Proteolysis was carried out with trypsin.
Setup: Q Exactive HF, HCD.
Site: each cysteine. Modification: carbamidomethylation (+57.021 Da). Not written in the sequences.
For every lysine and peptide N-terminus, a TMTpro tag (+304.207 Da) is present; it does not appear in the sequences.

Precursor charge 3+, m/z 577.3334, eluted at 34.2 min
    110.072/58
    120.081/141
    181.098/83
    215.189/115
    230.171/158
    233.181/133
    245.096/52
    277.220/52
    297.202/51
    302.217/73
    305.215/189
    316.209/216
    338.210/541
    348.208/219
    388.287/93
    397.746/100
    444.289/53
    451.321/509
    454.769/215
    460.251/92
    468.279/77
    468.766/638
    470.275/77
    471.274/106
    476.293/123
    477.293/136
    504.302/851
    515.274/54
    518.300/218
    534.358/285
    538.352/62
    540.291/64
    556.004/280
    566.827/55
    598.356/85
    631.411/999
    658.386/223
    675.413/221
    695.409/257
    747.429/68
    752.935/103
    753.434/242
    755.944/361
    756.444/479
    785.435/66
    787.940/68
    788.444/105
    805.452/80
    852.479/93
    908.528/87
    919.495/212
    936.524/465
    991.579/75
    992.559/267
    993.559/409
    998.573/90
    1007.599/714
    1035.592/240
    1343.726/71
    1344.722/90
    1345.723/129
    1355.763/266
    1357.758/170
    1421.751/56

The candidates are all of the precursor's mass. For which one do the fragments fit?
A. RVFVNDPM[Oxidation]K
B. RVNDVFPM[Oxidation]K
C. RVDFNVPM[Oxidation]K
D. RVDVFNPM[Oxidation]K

Which one? C, RVDFNVPM[Oxidation]K. Tally of matched b and y ions: 7 for A, 8 for B, 14 for C and 9 for D.

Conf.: high
Peaks accounted for:
631.411  y3-CH4SO
1007.599  a6
468.766  b5++
338.210  b3++
451.321  y1
936.524  b5
534.358  y2-CH4SO
556.004  parent-CH4SO+++
695.409  y3
1035.592  b6
658.386  b3-NH3
675.413  b3
348.208  y3++
518.300  b6++
316.209  y3-CH4SO++
454.769  y5++
919.495  b5-NH3
305.215  tag ion
120.081  Imm-F
397.746  y4++
460.251  b5-NH3++
908.528  y5
598.356  y2
805.452  b4-NH3
566.827  b7++